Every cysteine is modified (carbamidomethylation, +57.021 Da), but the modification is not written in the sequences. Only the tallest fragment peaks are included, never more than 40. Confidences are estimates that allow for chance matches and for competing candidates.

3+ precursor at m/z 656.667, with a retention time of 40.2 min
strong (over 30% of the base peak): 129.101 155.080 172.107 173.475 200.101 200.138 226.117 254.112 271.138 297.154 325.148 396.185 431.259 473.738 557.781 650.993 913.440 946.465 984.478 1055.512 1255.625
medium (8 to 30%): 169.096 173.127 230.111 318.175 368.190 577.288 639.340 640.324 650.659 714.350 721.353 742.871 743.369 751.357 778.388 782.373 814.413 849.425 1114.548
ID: QAAAAATQSIAAAQHAASSNK
Confidence: very strong, 99%
PTMs: none; Calculated monoisotopic mass: 1966.9821 Da; Backbone bonds with an ion: 10 of 20; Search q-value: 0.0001; From protein: Talin-1 isoform X1 (ROHU_010429, A0A498LW71); Residues: 890-910
Identified fragments:
129.101	y1-H2O
172.107	a2
200.101	b2
230.111	internal TQ
254.112	b3-NH3
271.138	b3
325.148	b4-NH3
396.185	b5-NH3
577.288	y6
650.659	prec-H2O+++
650.993	prec-NH3+++
714.350	y7
742.871	y15++
743.369	y15++ isotope
778.388	y16++
782.373	b9-H2O
849.425	y18++
913.440	y9
984.478	y10
1055.512	y11
1255.625	y13

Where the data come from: This one is from Labeo rohita. Proteolysis was carried out with trypsin. Mass spectrometer: Orbitrap Fusion. Fragmentation method: HCD.